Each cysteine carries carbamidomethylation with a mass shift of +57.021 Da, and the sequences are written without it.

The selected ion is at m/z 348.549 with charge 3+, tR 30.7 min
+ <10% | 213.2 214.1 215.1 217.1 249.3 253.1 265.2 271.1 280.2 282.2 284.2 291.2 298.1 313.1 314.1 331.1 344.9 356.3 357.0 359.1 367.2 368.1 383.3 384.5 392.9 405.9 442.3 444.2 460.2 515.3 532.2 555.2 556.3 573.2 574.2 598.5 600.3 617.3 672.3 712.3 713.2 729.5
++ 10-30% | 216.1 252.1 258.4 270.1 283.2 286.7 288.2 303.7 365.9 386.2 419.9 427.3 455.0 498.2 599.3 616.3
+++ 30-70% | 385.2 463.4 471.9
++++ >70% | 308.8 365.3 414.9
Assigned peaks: y2 +RR 331.1, y3 +L 444.2, y4 +A 515.3, y4^2 258.4, y5 +T 616.3, y5^2 308.8, y6 +L 729.5, y6^2 365.3, y7^2 +V 414.9, y8^2 +N 471.9, b2 +TN 216.1, y3-NH3 427.3, y5 M+1 617.3
Call: TNVLTALRR, secure
Mods: none
Matched intensity: 47%
Species: Bacillus subtilis
Precursor neutral mass: 1042.625 Da
Order not shown by the fragments: none

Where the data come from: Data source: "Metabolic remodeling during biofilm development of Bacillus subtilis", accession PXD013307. Taxon: Bacillus subtilis subsp. subtilis NCIB 3610 = ATCC 6051 = DSM 10. Experimental condition: strain: NCIB 3610; material: pellicle biofilm cells; time: 28 h. Peptides were generated by digestion with trypsin. Frag. method: HCD. Fragment tolerance: 0.5 m/z.